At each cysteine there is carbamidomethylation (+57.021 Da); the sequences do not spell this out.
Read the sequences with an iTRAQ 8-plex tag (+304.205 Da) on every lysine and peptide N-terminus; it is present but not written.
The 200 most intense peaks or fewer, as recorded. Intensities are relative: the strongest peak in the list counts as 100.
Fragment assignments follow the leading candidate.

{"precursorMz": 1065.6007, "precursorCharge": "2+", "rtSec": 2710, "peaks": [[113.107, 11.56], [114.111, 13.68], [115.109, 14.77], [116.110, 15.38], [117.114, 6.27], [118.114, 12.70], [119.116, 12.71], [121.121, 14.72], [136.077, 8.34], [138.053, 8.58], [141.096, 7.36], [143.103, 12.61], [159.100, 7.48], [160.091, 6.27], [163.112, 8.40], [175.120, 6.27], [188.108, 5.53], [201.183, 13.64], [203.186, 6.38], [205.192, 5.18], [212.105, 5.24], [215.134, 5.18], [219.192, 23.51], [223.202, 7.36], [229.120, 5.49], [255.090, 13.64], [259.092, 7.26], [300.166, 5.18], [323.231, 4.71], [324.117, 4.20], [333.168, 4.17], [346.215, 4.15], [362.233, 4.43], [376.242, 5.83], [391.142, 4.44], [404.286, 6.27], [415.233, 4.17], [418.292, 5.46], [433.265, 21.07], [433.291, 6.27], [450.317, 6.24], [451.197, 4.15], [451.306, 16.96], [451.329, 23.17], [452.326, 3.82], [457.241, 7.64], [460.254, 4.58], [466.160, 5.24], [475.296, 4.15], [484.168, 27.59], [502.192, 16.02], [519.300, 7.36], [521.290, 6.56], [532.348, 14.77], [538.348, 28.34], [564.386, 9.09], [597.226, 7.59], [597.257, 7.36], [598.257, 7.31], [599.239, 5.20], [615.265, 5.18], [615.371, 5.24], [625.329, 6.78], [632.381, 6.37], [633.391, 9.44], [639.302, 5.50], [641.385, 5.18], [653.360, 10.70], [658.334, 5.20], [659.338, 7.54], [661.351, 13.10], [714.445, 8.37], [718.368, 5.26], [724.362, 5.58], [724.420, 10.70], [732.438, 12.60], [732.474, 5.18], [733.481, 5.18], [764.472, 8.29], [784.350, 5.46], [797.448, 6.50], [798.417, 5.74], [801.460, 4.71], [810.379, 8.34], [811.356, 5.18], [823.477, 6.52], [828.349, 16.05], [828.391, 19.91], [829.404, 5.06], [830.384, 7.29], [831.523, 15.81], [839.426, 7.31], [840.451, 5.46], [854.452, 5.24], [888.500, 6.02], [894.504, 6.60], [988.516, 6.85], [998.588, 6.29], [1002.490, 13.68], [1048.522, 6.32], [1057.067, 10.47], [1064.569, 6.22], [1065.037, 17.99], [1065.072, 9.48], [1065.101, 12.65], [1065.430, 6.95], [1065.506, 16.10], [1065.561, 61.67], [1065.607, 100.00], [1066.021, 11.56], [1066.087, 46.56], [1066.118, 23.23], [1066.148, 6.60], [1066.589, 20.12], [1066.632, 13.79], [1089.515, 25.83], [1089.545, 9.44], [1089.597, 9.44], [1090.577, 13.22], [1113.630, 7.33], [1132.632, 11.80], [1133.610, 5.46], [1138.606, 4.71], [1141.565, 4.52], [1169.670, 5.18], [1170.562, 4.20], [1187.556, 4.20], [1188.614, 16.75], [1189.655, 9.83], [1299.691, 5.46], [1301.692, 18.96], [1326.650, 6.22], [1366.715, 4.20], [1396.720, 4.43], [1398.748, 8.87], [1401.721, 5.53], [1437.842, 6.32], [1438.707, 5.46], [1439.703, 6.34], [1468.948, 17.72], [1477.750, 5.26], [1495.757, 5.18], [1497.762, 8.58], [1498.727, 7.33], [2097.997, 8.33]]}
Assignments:
764.472  y4
998.588  y6
1113.630  y7
1299.691  y8
1398.748  y9
433.265  b1
532.348  b2
633.391  b3
831.523  b5
1132.632  b7
1366.715  b9
1495.757  b10
615.371  b3-H2O
714.445  b4-H2O
1477.750  b10-H2O
1065.607  parent²⁺
136.077  immonium Y
113.107  reporter
114.111  reporter
115.109  reporter
116.110  reporter
117.114  reporter
118.114  reporter
119.116  reporter
121.121  reporter
1066.118  parent²⁺+i
Best candidate: QVTVVWDAYEAIK (confidence 90%)
Calculated mass: 2129.1982 Da
Explained intensity: 25%
From protein: UDP-glucose 6-dehydrogenase (Ahy_A05g024206, A0A445D5C7)
Protein positions: 399-411
Species: Arachis hypogaea
Order not shown by the fragments: A8-Y9, A11-K13

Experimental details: The sample was prepared from Arachis hypogaea. Sample details: run type: fraction series; material: shell; extract: high-pH reversed-phase peptide fraction; itraq channels: mixed treatment conditions. Proteins were subjected to digestion with trypsin. The spectra were recorded on TripleTOF 5600.